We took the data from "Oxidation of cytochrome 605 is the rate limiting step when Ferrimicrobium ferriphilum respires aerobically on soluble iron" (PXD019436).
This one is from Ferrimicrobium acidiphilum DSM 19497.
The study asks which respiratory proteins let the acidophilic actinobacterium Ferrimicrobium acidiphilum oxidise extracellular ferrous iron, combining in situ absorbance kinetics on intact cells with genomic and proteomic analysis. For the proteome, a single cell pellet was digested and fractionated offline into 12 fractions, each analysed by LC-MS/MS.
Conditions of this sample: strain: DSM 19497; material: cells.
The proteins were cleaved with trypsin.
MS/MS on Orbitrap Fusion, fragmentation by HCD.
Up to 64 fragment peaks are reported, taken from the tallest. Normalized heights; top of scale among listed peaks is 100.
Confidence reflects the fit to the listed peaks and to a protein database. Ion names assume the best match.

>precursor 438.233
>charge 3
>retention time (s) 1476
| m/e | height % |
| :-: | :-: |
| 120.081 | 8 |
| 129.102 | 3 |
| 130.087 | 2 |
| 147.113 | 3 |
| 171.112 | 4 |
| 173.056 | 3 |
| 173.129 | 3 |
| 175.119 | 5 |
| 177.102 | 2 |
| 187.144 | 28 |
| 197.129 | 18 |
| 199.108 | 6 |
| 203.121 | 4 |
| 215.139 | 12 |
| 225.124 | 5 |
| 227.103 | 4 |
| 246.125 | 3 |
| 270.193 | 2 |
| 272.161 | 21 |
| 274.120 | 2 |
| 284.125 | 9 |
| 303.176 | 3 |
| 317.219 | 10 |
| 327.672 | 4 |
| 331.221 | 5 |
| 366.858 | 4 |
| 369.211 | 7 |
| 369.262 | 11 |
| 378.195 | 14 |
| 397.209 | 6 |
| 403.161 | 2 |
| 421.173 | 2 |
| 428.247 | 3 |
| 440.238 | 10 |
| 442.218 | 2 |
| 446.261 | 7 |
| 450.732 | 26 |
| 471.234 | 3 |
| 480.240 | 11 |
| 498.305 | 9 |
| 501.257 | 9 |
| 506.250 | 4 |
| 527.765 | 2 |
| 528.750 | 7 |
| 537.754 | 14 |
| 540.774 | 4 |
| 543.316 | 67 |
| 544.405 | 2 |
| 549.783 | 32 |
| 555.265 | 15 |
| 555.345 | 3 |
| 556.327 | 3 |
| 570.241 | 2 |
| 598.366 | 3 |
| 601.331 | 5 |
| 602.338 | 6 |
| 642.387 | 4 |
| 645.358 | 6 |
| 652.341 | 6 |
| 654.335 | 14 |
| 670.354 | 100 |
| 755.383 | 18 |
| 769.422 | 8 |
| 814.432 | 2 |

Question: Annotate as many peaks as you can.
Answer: 175.119 -> y1+; 331.221 -> y2+; 450.732 -> y7++; 501.257 -> y8++; 549.783 -> y9++; 366.858 -> y9+++; 215.139 -> b2+; 442.218 -> y7-NH3++; 540.774 -> y9-H2O++; 197.129 -> b2-H2O+; 187.144 -> a2+; 570.241 -> internal PELDD

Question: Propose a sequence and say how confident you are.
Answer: TLPTPELDDRR, almost certain
Looks chimeric with: RIVEGDVPEGLK [z=3] - 147.113 -> y1+; 270.193 -> b2+; 317.219 -> y3+; 369.262 -> b3+; 446.261 -> y4+; 498.305 -> b4+; 543.316 -> y5+; 642.387 -> y6+; 670.354 -> b6+; 769.422 -> b7+; 814.432 -> y8+